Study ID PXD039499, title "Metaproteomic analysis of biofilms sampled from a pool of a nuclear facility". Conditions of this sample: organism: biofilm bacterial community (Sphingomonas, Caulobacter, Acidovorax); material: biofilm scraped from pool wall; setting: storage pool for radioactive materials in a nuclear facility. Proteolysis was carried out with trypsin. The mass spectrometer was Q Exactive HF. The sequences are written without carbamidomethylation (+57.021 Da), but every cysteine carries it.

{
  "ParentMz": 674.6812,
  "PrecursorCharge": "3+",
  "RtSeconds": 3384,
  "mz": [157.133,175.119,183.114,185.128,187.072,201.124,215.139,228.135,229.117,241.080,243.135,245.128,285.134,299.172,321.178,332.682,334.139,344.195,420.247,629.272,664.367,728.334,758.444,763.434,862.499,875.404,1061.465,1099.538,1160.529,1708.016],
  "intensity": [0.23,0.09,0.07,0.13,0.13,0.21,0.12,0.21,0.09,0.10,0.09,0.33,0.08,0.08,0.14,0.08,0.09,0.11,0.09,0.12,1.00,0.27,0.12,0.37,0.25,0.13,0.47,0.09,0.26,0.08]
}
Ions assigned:
187.07 int. GE
201.12 int. EV-CO
229.12 int. EV
245.13 int. PF
285.13 b2
321.18 y3
332.68 y6^2
334.14 int. FGE
344.20 int. VPF
420.25 y4
629.27 b5
664.37 y6
728.33 b6
763.43 y7
862.50 y8
875.40 b7
1061.47 b9
1160.53 b10
Ranked matches:
- FHTNEVFGEVVVPFVSSK (99%)
Monoisotopic mass: 2021.0258 Da
Precursor mass error: -2.0 ppm
Share of listed intensity explained: 75%
Bonds covered: 10 of 17
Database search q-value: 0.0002
Residues the ladder does not order: F1-H2, T3-E5, G8-E9, P13-F14, S16-K18